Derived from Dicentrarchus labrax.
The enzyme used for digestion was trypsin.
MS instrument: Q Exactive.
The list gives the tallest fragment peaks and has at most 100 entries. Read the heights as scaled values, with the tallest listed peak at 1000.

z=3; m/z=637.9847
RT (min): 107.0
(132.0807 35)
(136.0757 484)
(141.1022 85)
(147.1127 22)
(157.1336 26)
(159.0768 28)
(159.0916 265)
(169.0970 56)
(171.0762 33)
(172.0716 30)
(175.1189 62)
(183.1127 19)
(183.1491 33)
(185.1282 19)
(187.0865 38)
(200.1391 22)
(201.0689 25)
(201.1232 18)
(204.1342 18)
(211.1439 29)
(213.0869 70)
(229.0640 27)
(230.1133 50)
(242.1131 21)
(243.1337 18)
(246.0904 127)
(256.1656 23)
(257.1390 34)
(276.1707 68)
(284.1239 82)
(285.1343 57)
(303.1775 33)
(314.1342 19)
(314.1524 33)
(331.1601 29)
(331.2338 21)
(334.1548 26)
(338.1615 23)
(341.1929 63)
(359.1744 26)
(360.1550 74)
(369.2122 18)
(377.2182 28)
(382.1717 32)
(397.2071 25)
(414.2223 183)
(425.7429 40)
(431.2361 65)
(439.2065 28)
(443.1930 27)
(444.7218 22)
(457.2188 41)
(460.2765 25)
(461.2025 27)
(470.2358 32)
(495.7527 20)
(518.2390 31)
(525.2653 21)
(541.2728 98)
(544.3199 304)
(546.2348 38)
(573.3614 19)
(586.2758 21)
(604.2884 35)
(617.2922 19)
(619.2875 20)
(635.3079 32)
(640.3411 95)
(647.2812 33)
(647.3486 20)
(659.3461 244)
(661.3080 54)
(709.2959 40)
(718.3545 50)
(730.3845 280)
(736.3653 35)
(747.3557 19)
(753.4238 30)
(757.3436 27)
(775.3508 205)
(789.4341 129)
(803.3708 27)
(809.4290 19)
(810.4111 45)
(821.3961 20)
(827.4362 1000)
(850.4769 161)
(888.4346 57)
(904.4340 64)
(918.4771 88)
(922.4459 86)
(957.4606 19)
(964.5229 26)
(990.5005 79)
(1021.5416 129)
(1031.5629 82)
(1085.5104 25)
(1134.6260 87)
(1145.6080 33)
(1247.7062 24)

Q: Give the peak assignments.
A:
y1 +R: 175.12
y2 +Q: 303.18
y3 +Q: 431.24
y4 +L: 544.32
y5 +D: 659.35
y6 +A: 730.38
y7 +P: 827.44
y7++: 414.22
y8 +Y: 990.50
y8++: 495.75
b2 +FK: 276.17
b3 +T: 377.22
b6 +PDF: 736.37
b7 +W: 922.45
b8 +Y: 1085.51
y7-H2O: 809.43
y7-NH3: 810.41
b6-H2O: 718.35
b7-H2O: 904.43
internal PA-CO: 141.10
internal PA: 169.10
internal PD: 213.09
internal PAD: 284.12
internal TPD: 314.13
internal FW: 334.15
internal PDF: 360.16
internal PADL: 397.21
internal TPDF: 461.20
internal WYPA: 518.24
internal PADLQ: 525.27
internal PDFW: 546.23
internal PDFWY: 709.30
imm. Y: 136.08
imm. W: 159.09

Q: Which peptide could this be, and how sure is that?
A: {"FKTPDFWYPADLQQR": "firm, 99%"}
Likely co-fragmented peptide: HFATFGNLSTSAAILGNPLVAEHGK, charge 4, m/z 638.84; its peaks: y1 147.11, y2 204.13, b2 285.13, y3 341.19, b4 457.22, y4 470.24, y5 541.27, b5 604.29, y6 640.34, b6 661.31, y7 753.42, b7 775.35, y8 850.48, b8 888.43, y9 964.52, y10 1021.54, y11 1134.63, y12 1247.71